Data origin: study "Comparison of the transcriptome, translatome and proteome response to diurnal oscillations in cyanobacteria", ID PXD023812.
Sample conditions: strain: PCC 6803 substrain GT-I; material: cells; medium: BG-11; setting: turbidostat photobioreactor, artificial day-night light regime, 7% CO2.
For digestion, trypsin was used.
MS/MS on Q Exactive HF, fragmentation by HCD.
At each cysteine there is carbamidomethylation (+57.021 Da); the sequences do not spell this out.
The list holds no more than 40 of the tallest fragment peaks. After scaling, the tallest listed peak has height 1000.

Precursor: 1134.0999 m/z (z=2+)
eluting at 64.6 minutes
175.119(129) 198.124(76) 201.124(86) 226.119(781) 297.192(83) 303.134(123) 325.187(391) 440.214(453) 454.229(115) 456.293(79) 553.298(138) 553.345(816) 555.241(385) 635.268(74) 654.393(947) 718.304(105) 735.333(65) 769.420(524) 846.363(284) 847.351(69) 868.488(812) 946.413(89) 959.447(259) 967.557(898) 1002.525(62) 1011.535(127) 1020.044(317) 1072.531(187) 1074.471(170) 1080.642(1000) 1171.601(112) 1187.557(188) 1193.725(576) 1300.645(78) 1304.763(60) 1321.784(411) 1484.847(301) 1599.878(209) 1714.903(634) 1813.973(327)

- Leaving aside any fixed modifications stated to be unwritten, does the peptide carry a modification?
  No, there is none to report.

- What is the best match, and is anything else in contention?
  DLPQVDDYQIIVVDTPPALR - high

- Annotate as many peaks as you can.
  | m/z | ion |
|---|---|
| 1080.642 | y10 |
| 654.393 | y6 |
| 967.557 | y9 |
| 553.345 | y5 |
| 868.488 | y8 |
| 226.119 | internal PQ |
| 1714.903 | y15 |
| 1193.725 | y11 |
| 769.420 | y7 |
| 440.214 | internal PQVD |
| 1321.784 | y12 |
| 325.187 | internal PQV |
| 555.241 | internal PQVDD |
| 1813.973 | y16 |
| 1020.044 | y18++ |
| 1484.847 | y13 |
| 1599.878 | y14 |
| 1187.557 | b10 |
| 1074.471 | b9 |
| 553.298 | b5 |
| 175.119 | y1 |
| 1011.535 | y18-NH3++ |
| 454.229 | b4 |
| 718.304 | internal PQVDDY |
| 946.413 | b8 |
| 201.124 | a2 |
| 456.293 | y4 |
| 1300.645 | b11 |
| 198.124 | internal PQ-CO |
| 1304.763 | y12-NH3 |